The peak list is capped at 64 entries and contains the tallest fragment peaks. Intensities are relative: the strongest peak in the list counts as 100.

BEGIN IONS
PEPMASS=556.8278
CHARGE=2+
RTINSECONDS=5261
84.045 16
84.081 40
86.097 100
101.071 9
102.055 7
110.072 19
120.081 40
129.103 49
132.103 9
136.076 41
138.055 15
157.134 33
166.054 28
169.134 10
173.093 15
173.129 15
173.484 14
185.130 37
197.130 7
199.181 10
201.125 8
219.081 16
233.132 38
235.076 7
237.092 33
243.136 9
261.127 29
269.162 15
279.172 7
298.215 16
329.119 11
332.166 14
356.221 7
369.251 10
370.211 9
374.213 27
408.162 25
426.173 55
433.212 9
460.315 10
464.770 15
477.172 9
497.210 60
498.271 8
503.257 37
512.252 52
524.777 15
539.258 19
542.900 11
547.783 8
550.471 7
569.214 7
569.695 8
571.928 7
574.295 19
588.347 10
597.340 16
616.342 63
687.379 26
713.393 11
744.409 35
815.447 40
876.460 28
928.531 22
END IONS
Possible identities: {"ALLAFVQTHL": "99%"}
Mods: none
Molecular formula: C53H85N13O13
Theoretical neutral mass: 1111.6390 Da
Backbone bonds with an ion: 8 of 9
From protein: CUE domain-containing protein 2 (CUEDC2, Q9H467)
Protein positions: 10-19
Observed mass: 1111.641 Da
Residues whose order the peaks leave open: A1-L2
Interpreted peaks: 84.05 (imm. Q-NH3), 86.10 (imm. L/I), 101.07 (imm. Q), 110.07 (imm. H), 120.08 (imm. F), 132.10 (y1), 157.13 (a2), 185.13 (b2), 269.16 (y2), 298.22 (b3), 369.25 (b4), 370.21 (y3), 464.77 (y8²⁺), 498.27 (y4), 597.34 (y5), 744.41 (y6), 815.45 (y7), 928.53 (y8)

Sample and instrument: Derived from Homo sapiens. Conditions of this sample: run type: fraction series; strain: SK-N-MC expressing HLA-A*02:01; material: cells; health: Ewing sarcoma; treatment: interferon gamma; dose: 100 IU/mL; time: 24 h; extract: HLA class I peptides (bb7.2 immunoprecipitation); fraction: 8. Proteolytic digestion was not part of the sample preparation. Precursors were fragmented using HCD; instrument: Orbitrap Fusion.